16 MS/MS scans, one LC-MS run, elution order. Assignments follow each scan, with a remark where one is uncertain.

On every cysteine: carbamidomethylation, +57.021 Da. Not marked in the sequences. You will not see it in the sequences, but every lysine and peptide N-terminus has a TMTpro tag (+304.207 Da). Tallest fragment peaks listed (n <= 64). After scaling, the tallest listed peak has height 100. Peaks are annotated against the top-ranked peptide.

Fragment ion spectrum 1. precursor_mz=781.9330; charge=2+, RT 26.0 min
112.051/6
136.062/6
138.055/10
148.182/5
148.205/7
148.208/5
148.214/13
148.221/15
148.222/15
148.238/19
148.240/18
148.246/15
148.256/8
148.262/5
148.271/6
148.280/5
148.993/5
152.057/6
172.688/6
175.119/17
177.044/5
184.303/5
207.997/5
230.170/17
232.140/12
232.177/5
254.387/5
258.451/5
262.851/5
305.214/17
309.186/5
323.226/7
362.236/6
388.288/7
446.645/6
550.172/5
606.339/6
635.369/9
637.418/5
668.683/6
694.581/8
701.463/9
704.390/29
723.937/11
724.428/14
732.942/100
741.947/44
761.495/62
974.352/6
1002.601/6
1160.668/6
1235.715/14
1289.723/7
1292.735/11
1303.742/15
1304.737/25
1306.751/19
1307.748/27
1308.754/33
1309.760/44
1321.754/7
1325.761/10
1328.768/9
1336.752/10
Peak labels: y(1) = 175.119, y(2) = 232.140, y(4) = 761.495, b(1) = 362.236, b(4) = 635.369, y(7)-H3PO4 = 1002.601, b(5)-H3PO4 = 704.390, precursor-H3PO4++ = 732.942, intact tag = 305.214
Match: GTTAS(ph)PKGR - firm, 99%
Calculated mass: 1561.8475 Da | Mass error: +2.6 ppm | Cleavages seen: 5 of 8 | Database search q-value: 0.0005 | Protein match: MAP7 domain-containing protein 1 (MAP7D1, Q3KQU3) | Observed mass: 1561.851 Da | Order taken from the database: T2-A4, P6-K7

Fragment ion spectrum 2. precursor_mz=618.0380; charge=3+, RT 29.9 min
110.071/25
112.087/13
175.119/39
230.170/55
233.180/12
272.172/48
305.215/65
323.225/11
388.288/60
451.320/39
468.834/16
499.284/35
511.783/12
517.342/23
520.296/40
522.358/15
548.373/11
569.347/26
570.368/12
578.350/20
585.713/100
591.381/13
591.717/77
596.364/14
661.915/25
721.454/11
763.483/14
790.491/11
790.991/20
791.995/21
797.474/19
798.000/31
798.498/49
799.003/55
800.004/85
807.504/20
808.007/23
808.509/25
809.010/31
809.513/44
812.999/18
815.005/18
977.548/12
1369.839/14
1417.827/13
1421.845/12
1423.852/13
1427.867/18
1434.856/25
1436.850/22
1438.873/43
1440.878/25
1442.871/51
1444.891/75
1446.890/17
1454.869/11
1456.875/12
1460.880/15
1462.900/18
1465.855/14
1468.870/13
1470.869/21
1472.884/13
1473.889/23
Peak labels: y(1) = 451.320, y(2) = 522.358, y(5) = 721.454, b(4)-H3PO4++ = 517.342, Imm-R-NH3 = 112.087, intact tag = 305.215
Match: ARKS(ph)AGAAK - good, 90%
Calculated mass: 1851.0913 Da | Mass error: +0.5 ppm | Cleavages seen: 3 of 8 | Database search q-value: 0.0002 | Protein match: Histone H1.4 (H1-4, P10412) | Observed mass: 1851.092 Da | Order taken from the database: A1-S4, A5-A7

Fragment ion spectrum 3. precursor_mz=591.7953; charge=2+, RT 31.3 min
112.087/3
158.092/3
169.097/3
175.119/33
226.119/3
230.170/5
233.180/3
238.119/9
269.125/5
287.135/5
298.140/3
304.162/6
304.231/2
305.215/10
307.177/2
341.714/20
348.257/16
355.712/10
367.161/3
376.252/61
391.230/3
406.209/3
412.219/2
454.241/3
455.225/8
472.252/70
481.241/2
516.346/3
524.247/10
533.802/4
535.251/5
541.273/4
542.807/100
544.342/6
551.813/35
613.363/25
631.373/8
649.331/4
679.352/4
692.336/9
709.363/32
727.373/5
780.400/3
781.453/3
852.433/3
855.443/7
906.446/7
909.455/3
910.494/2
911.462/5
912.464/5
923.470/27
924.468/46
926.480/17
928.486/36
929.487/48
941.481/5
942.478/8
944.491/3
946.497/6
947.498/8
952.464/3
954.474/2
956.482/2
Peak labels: y(1) = 175.119, y(2) = 304.162, y(4) = 472.252, b(1) = 376.252, b(3) = 544.342, y(1)-NH3 = 158.092, y(2)-NH3 = 287.135, y(4)-H2O = 454.241, y(4)-NH3 = 455.225, y(5)-H3PO4 = 541.273, y(7)-H3PO4 = 709.363, b(4)-H3PO4 = 613.363, b(6)-H3PO4 = 781.453, b(7)-H3PO4 = 910.494, a(1) = 348.257, a(3) = 516.346, precursor-H3PO4++ = 542.807, int. PA = 169.097, int. PAE = 298.140, Imm-R-NH3 = 112.087, intact tag = 305.215
Match: APAS(ph)PAER - firm, 99%
Calculated mass: 1181.5766 Da | Mass error: -0.5 ppm | Cleavages seen: 5 of 7 | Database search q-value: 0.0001 | Protein match: Rho GTPase-activating protein 33 (ARHGAP33, O14559) | Observed mass: 1181.576 Da | Order taken from the database: P2-A3, P5-A6

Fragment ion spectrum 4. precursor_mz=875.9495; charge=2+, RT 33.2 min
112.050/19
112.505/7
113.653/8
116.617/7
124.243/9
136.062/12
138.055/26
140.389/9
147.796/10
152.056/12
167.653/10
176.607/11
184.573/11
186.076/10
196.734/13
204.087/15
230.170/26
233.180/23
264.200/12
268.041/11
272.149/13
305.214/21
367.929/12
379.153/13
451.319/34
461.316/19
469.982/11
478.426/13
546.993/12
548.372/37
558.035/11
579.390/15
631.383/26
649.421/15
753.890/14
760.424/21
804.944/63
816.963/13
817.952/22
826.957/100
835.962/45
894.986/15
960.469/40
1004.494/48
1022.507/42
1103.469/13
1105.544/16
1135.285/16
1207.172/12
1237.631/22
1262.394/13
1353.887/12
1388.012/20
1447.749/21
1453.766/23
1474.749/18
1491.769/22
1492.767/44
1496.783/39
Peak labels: y(1) = 451.319, y(2) = 548.372, b(1) = 461.316, b(6) = 1022.507, b(3)-H2O = 631.383, b(4)-H2O = 760.424, b(6)-H2O = 1004.494, b(7)-H3PO4 = 1105.544, precursor-H3PO4++ = 826.957, intact tag = 305.214
Match: RTSEEDT(ph)PK - tentative, 50%; RTS(ph)EEDTPK - speculative, 35%; RT(ph)SEEDTPK - speculative, 15%
Protein match: Inhibitor of growth protein 5 (ING5, Q8WYH8) | Observed mass: 1749.884 Da

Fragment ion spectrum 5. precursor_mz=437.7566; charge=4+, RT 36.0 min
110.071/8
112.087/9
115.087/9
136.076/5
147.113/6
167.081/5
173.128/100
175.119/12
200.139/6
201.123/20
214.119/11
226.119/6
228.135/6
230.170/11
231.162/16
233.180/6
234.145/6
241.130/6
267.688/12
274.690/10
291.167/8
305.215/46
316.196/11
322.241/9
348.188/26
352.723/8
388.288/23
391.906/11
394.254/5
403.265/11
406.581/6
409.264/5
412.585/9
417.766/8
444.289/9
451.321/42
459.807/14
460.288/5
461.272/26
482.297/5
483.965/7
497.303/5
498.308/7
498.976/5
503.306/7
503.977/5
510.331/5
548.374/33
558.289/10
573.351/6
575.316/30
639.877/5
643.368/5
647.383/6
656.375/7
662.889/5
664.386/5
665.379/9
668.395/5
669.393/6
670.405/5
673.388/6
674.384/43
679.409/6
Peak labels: y(1) = 451.321, y(2) = 548.374, y(2)++ = 274.690, y(4)++ = 403.265, y(5)++ = 459.807, y(6)++ = 510.331, b(1)++ = 231.162, b(3)-H3PO4++ = 316.196, Imm-R-NH3 = 112.087, intact tag = 305.215
Match: RTS(ph)TLTRPK - fair, 75%; RT(ph)STLTRPK - speculative, 20%
Protein match: SH3 and PX domain-containing protein 2A (SH3PXD2A, Q5TCZ1) | Observed mass: 1746.997 Da

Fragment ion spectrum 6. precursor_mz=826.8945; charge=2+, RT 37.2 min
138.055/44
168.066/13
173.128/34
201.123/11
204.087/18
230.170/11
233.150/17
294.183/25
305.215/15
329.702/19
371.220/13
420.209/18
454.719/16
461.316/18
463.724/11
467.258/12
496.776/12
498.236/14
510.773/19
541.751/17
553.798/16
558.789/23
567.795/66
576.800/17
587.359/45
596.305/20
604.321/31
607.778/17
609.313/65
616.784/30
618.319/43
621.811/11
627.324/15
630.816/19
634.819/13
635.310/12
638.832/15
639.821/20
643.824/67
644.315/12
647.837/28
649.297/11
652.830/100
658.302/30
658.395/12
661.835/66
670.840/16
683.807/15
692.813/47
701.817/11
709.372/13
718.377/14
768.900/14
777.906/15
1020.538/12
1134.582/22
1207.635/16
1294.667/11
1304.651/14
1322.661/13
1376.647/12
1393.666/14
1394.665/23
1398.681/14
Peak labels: y(2) = 233.150, b(1) = 461.316, b(9)++ = 616.784, b(3)-H3PO4 = 587.359, b(4)-H3PO4 = 658.395, b(6)-H2O++ = 463.724, b(7)-H3PO4++ = 467.258, b(8)-H3PO4 = 1020.538, b(8)-H3PO4++ = 510.773, b(9)-H3PO4 = 1134.582, b(9)-H3PO4++ = 567.795, b(9)-H2O++ = 607.778, b(10)-H3PO4++ = 618.319, b(10)-H2O++ = 658.302, b(11)-H3PO4 = 1322.661, b(11)-H3PO4++ = 661.835, b(11)-H2O++ = 701.817, b(12)-H3PO4++ = 718.377, precursor-H3PO4++ = 777.906, intact tag = 305.215
Match: RGS(ph)ATSSSNTSLT - good, 95%
Calculated mass: 1651.7739 Da | Mass error: +0.3 ppm | Cleavages seen: 3 of 12 | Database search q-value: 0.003 | Protein match: Fibronectin type III and SPRY domain-containing protein 1 (FSD1, Q9BTV5) | Observed mass: 1651.774 Da | Order taken from the database: G2-N9, T10-S11, L12-T13

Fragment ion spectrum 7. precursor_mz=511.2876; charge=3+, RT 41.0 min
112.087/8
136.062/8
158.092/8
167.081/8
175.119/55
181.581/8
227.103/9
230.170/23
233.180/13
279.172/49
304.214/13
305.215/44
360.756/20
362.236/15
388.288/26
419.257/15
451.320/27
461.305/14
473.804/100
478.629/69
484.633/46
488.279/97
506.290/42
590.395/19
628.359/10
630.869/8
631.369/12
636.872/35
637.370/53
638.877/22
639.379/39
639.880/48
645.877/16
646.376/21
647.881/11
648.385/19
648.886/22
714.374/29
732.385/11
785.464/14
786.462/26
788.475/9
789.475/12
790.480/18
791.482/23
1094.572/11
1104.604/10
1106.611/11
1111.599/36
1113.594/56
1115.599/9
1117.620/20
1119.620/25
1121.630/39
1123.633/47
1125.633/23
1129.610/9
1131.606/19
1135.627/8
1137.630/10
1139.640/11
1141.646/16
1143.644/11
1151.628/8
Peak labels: y(1) = 175.119, y(2)++ = 304.214, y(3)++ = 360.756, y(5)++ = 473.804, y(6) = 1113.594, b(1) = 362.236, b(2) = 419.257, y(1)-NH3 = 158.092, y(2)-NH3 = 590.395, b(3)-H3PO4 = 488.279, b(5)-H3PO4 = 714.374, precursor-H3PO4+++ = 478.629, Imm-R-NH3 = 112.087, intact tag = 305.215
Match: GGS(ph)PEIKR - firm, 99%
Calculated mass: 1530.8416 Da | Mass error: -0.4 ppm | Cleavages seen: 6 of 7 | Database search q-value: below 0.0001 | Protein match: Microtubule-associated serine/threonine-protein kinase 1 (MAST1, Q9Y2H9) | Observed mass: 1530.841 Da | Order taken from the database: P4-E5

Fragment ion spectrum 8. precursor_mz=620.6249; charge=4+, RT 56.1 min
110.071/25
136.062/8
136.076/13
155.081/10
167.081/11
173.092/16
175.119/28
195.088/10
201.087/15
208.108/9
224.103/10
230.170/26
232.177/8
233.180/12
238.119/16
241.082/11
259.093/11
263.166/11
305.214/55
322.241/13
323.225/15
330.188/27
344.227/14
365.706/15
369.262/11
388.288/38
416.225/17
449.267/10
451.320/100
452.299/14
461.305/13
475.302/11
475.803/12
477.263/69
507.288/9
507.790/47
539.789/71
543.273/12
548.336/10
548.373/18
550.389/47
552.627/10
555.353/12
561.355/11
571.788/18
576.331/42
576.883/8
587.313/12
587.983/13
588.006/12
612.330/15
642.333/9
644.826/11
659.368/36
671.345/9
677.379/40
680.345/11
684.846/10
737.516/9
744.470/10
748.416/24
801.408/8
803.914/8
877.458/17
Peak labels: y(1) = 451.320, y(5)++ = 576.883, b(1) = 737.516, b(1)++ = 369.262, b(9)++ = 748.416, b(3)-H3PO4++ = 452.299, b(5)-H2O++ = 576.331, intact tag = 305.214
Match: KPS(ph)PAASPATKK - fair, 65%; KPSPAAS(ph)PATKK - speculative, 25%
Protein match: MICAL-like protein 1 (MICALL1, Q8N3F8) | Observed mass: 2478.470 Da

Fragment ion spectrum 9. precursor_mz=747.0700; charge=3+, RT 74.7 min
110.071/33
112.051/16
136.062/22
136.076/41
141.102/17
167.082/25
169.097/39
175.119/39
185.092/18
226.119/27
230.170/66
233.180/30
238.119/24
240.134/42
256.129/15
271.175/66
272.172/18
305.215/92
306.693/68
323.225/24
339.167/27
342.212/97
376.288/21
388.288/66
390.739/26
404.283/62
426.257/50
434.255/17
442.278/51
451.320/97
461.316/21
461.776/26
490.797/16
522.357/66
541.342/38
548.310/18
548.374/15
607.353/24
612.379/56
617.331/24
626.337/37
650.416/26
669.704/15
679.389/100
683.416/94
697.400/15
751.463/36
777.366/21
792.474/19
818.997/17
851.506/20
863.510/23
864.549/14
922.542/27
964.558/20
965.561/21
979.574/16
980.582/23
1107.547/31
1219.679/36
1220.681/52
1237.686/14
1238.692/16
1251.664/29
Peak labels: y(1) = 175.119, y(4) = 442.278, y(7) = 777.366, b(1) = 404.283, b(2) = 541.342, b(2)++ = 271.175, b(3) = 612.379, b(3)++ = 306.693, b(4) = 683.416, b(4)++ = 342.212, b(5)++ = 390.739, b(6) = 851.506, b(6)++ = 426.257, b(7) = 922.542, b(7)++ = 461.776, y(7)-H3PO4 = 679.389, y(8)-H3PO4 = 792.474, y(9)-H3PO4 = 863.510, y(10)-H3PO4 = 964.558, y(13)-H3PO4 = 1219.679, a(1) = 376.288, int. AP-CO = 141.102, int. PS-H2O = 167.082, int. AP = 169.097, int. PS = 185.092, int. APS-H2O = 238.119, int. AAP = 240.134, int. APS = 256.129, Imm-H = 110.071, intact tag = 305.215, y(10)-H3PO4 isotope = 965.561, y(13)-H3PO4 isotope = 1220.681
Match: VHAAPAAPSATALPAS(ph)PVAR - firm, 99%
Calculated mass: 2238.1847 Da | Mass error: +1.6 ppm | Cleavages seen: 10 of 19 | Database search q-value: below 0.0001 | Protein match: SH2 domain-containing protein 3C (SH2D3C, Q8N5H7) | Observed mass: 2238.188 Da | Order taken from the database: P8-L13, P14-S16, P17-A19

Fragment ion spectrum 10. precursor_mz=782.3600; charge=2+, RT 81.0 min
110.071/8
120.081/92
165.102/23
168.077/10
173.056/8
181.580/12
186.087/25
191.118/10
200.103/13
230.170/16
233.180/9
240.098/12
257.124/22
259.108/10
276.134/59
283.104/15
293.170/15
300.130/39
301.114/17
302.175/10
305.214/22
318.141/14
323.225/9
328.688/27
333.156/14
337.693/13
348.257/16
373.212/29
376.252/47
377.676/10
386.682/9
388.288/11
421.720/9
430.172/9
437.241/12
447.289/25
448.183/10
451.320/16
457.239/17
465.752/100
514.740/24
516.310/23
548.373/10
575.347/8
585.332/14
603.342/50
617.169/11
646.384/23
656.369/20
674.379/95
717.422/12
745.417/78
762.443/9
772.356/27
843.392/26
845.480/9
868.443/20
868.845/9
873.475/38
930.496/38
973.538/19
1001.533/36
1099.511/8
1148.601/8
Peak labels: y(3) = 318.141, b(1) = 376.252, b(2) = 447.289, b(5) = 772.356, b(6) = 843.392, b(9) = 1099.511, y(2)-NH3 = 173.056, y(3)-H2O = 300.130, y(3)-NH3 = 301.114, y(4)-NH3 = 448.183, b(3)-H3PO4 = 516.310, b(4)-H3PO4 = 603.342, b(5)-H3PO4 = 674.379, b(6)-H3PO4 = 745.417, b(7)-H3PO4 = 873.475, b(8)-H3PO4 = 930.496, b(9)-H3PO4 = 1001.533, b(10)-H3PO4 = 1148.601, a(1) = 348.257, int. QG = 186.087, int. AQ = 200.103, int. AQG = 257.124, int. FQ = 276.134, int. FQG = 333.156, Imm-F = 120.081, intact tag = 305.214
Match: AAS(ph)SAAQGAFQGN - good, 90%; AASS(ph)AAQGAFQGN - speculative, 10%
Calculated mass: 1562.7051 Da | Mass error: +0.2 ppm | Cleavages seen: 6 of 12 | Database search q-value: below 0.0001 | Protein match: Secretory carrier-associated membrane protein 2 (SCAMP2, O15127) | Observed mass: 1562.705 Da | Order taken from the database: S3-A5, Q7-A9, Q11-N13

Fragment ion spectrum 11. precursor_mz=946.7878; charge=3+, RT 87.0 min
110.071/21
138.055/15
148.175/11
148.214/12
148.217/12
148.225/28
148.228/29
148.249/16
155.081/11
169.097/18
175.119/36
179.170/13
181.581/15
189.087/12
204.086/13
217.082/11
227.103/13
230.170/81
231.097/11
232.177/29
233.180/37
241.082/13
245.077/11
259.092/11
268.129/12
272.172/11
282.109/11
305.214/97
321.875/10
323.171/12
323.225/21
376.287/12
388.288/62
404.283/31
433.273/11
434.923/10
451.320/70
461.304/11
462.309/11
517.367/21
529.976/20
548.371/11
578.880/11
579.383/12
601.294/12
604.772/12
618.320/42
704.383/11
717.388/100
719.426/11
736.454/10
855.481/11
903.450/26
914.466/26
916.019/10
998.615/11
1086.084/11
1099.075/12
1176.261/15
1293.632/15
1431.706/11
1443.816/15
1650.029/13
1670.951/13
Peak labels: y(1) = 175.119, y(6) = 618.320, y(7) = 717.388, y(9) = 903.450, b(1) = 404.283, b(2) = 517.367, b(4) = 719.426, y(6)-NH3 = 601.294, a(1) = 376.287, intact tag = 305.214
Match: VLSDS(ph)EDEEKDADVPGTSTR - good, 85%
Calculated mass: 2837.3465 Da | Mass error: -1.7 ppm | Cleavages seen: 7 of 19 | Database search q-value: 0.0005 | Protein match: PH-interacting protein (PHIP, Q8WWQ0) | Observed mass: 2837.342 Da | Order taken from the database: S3-D4, S5-D11, A12-D13, P15-T19

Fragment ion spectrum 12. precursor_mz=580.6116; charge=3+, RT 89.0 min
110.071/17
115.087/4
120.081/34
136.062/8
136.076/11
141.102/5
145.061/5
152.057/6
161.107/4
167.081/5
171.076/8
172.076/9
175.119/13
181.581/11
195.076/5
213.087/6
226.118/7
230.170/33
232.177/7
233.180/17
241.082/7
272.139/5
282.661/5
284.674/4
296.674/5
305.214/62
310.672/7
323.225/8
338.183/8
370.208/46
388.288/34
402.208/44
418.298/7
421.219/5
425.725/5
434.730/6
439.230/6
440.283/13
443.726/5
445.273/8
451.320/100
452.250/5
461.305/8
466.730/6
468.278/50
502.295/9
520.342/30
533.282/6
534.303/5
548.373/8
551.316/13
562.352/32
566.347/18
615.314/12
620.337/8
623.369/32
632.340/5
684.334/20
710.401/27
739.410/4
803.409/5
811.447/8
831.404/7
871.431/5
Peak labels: y(1) = 451.320, y(2) = 566.347, y(3) = 623.369, y(4) = 710.401, y(5) = 811.447, b(1) = 468.278, b(2) = 615.314, b(2)-CH4SO = 551.316, b(3)-H3PO4 = 684.334, b(4)-H3PO4 = 831.404, a(1) = 440.283, Imm-F = 120.081, Imm-Y = 136.076, intact tag = 305.214
Match: YM(ox)S(ph)FTSGDK - firm, 98%
Calculated mass: 1738.8134 Da | Mass error: -0.3 ppm | Cleavages seen: 7 of 8 | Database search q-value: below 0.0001 | Protein match: Serine/threonine-protein kinase PAK 3 (PAK3, O75914) | Observed mass: 1738.813 Da | Order taken from the database: S3-F4

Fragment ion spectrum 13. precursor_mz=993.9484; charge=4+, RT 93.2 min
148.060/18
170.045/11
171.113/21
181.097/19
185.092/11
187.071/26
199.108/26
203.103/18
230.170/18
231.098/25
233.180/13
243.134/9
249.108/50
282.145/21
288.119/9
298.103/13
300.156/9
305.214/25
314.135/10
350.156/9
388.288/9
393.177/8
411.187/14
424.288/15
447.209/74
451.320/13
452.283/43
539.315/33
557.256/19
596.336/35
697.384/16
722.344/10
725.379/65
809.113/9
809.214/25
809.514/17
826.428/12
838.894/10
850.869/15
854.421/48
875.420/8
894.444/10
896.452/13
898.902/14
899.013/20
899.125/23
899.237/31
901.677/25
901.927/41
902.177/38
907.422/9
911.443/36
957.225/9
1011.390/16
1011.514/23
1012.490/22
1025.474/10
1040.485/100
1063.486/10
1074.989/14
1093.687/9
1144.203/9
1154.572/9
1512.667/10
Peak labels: y(1) = 148.060, y(2) = 249.108, y(3) = 350.156, y(4) = 447.209, b(1) = 452.283, b(2) = 539.315, b(3) = 596.336, b(4) = 725.379, b(5) = 854.421, b(6) = 911.443, b(7) = 1040.485, b(11) = 1512.667, y(2)-H2O = 231.098, y(5)-H2O = 557.256, a(1) = 424.288, a(4) = 697.384, a(5) = 826.428, a(7) = 1012.490, int. PT-CO = 171.113, int. PT-H2O = 181.097, int. TT-H2O = 185.092, int. GE = 187.071, int. PT = 199.108, int. TT = 203.103, int. EI = 243.134, int. GEI-H2O = 282.145, int. GTE = 288.119, int. GEI = 300.156, intact tag = 305.214
Match: FSGEEGEIEDDES(ph)GTENREEKDNIQPTTE - tentative, 60%; FSGEEGEIEDDESGT(ph)ENREEKDNIQPTTE - speculative, 30%
Protein match: Thyroid hormone receptor-associated protein 3 (THRAP3, Q9Y2W1) | Observed mass: 3971.764 Da

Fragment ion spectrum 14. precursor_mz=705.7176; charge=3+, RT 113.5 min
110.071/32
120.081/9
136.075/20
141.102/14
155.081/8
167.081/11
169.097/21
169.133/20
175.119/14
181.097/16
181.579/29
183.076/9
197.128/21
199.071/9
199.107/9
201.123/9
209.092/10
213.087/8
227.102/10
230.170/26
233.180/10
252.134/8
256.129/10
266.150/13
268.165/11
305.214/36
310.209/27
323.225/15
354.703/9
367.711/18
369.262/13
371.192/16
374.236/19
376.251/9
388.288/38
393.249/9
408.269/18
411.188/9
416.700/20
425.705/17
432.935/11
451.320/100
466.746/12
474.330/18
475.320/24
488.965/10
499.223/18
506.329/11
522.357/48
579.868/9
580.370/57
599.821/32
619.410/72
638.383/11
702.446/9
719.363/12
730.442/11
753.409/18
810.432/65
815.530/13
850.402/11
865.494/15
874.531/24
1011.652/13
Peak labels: y(1) = 451.320, y(2) = 522.357, y(3) = 619.410, y(3)++ = 310.209, y(6) = 874.531, b(5)-H2O = 850.402, int. PAS = 256.129, intact tag = 305.214
Match: S(ph)PPTTM(ox)LLPASPAK - fair, 80%; SPPTT(ph)M(ox)LLPASPAK - speculative, 5%; SPPT(ph)TM(ox)LLPASPAK - speculative, 5%
Protein match: HMG domain-containing protein 4 (HMGXB4, Q9UGU5) | Observed mass: 2114.131 Da

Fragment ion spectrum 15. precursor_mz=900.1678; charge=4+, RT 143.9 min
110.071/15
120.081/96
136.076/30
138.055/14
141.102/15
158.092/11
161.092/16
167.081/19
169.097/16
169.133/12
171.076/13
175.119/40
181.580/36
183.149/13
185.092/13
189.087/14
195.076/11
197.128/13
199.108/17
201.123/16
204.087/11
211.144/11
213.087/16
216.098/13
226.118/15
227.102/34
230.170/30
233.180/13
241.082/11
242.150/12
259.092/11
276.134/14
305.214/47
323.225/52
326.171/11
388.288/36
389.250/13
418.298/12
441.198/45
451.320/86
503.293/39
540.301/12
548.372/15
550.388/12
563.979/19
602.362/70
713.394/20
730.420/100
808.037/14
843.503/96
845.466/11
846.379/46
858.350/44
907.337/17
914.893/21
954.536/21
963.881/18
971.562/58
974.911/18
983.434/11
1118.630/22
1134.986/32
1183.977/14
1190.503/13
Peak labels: y(1) = 175.119, y(3) = 389.250, y(4) = 503.293, y(5) = 602.362, y(6) = 730.420, y(7) = 843.503, y(8) = 971.562, y(9) = 1118.630, b(14)++ = 907.337, b(15)++ = 963.881, b(19)++ = 1183.977, y(1)-NH3 = 158.092, y(6)-NH3 = 713.394, y(8)-NH3 = 954.536, b(14)-H3PO4++ = 858.350, b(15)-H3PO4++ = 914.893, b(19)-H3PO4++ = 1134.986, int. SP-H2O = 167.081, int. IP-CO = 183.149, int. SP = 185.092, int. PE-CO = 199.108, int. IP = 211.144, int. NT = 216.098, int. PE = 227.102, int. QL = 242.150, int. FQ = 276.134, int. DIP = 326.171, int. PEVD = 441.198, Imm-H = 110.071, Imm-F = 120.081, intact tag = 305.214
Match: TS(ph)DDGGDSPEHDTDIPEVDLFQLQVNTLR - tentative, 60%; TSDDGGDS(ph)PEHDTDIPEVDLFQLQVNTLR - speculative, 15%; T(ph)SDDGGDSPEHDTDIPEVDLFQLQVNTLR - speculative, 10%
Protein match: Histone deacetylase complex subunit SAP30L (SAP30L, Q9HAJ7) | Observed mass: 3596.642 Da

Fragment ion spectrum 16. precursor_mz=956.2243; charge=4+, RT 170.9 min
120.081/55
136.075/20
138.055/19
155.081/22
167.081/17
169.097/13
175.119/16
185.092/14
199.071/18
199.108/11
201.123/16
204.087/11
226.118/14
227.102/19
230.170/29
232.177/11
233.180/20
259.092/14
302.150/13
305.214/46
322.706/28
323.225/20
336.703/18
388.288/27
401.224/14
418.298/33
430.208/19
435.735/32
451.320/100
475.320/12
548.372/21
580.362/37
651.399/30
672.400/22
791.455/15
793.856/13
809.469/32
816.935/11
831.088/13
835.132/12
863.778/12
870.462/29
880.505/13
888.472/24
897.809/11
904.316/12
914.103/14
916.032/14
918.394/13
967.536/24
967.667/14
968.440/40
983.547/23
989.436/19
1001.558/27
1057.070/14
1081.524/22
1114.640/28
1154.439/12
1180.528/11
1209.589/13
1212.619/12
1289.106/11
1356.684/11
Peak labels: y(1) = 451.320, y(2) = 580.362, y(3) = 651.399, y(5) = 809.469, y(6) = 880.505, y(7) = 967.536, b(1) = 418.298, b(2) = 475.320, b(9) = 1212.619, y(5)-H2O = 791.455, b(5)-H3PO4 = 672.400, b(7)-H3PO4 = 888.472, b(7)-H2O = 968.440, b(8)-H3PO4 = 1001.558, b(8)-H2O = 1081.524, b(9)-H3PO4 = 1114.640, int. PGF = 302.150, int. PGFQ = 430.208, Imm-F = 120.081, intact tag = 305.214
Match: LGGS(ph)AESLIPGFQSTQGDAFATTSFSAGTAEK - good, 90%
Calculated mass: 3820.8694 Da | Mass error: -0.3 ppm | Cleavages seen: 9 of 31 | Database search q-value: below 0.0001 | Protein match: AP2-associated protein kinase 1 (AAK1, Q2M2I8) | Observed mass: 3820.868 Da | Order taken from the database: G3-I9, P10-F25, G28-T29

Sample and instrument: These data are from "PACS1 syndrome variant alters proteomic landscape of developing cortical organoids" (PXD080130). Sample organism: Homo sapiens. Sample conditions: material: cortical organoids. For digestion, trypsin was used. Peptides were fragmented with HCD and the spectra were recorded on Orbitrap Fusion Lumos.